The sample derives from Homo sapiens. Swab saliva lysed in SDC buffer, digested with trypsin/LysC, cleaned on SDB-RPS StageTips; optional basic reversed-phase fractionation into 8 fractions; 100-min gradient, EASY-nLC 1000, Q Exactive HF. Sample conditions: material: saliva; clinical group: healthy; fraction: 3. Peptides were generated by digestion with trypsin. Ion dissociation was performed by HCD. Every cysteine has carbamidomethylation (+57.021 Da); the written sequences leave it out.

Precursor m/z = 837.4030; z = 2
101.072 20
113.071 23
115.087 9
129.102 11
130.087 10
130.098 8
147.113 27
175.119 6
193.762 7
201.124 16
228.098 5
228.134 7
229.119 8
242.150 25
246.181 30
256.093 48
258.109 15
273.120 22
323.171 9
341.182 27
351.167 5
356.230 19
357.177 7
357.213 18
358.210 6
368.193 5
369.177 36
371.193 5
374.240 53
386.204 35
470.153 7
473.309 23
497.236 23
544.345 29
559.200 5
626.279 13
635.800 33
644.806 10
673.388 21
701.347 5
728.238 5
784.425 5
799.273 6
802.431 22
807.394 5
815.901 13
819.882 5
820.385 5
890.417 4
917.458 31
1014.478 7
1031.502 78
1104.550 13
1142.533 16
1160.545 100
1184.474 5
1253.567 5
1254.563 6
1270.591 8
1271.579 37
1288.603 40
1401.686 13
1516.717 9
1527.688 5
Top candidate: R[Deamidated]DIQENDEEAVQVK [99%]
Calculated monoisotopic mass: 1672.7904 Da | Precursor mass error: +0.6 ppm | Explained intensity: 85% | Protein's organism: Homo sapiens | Neutral mass: 1672.791 Da | Order not fixed by the main ion series: none
Peak assignments: 101.072 -> imm Q; 129.102 -> y1-H2O+; 130.087 -> y1-NH3+; 130.098 -> a1+; 147.113 -> y1+; 201.124 -> internal-DI-CO; 228.134 -> internal-VQ; 229.119 -> internal-DI; 242.150 -> internal-IQ; 246.181 -> y2+; 256.093 -> b2-NH3+; 258.109 -> internal-QE; 273.120 -> b2+; 356.230 -> y3-H2O+; 357.177 -> internal-DIQ; 357.213 -> y3-NH3+; 358.210 -> a3+; 368.193 -> b3-H2O+; 369.177 -> b3-NH3+; 371.193 -> internal-IQE; 374.240 -> y3+; 386.204 -> b3+; 473.309 -> y4+; 497.236 -> b4-NH3+; 544.345 -> y5+; 626.279 -> b5-NH3+; 635.800 -> y11-H2O++; 644.806 -> y11++; 673.388 -> y6+; 701.347 -> y12++; 784.425 -> y7-H2O+; 802.431 -> y7+; 917.458 -> y8+; 1014.478 -> y9-NH3+; 1031.502 -> y9+; 1142.533 -> y10-H2O+; 1160.545 -> y10+; 1184.474 -> b10-NH3+; 1270.591 -> y11-H2O+; 1271.579 -> y11-NH3+; 1288.603 -> y11+; 1401.686 -> y12+; 1516.717 -> y13+; 1527.688 -> b13+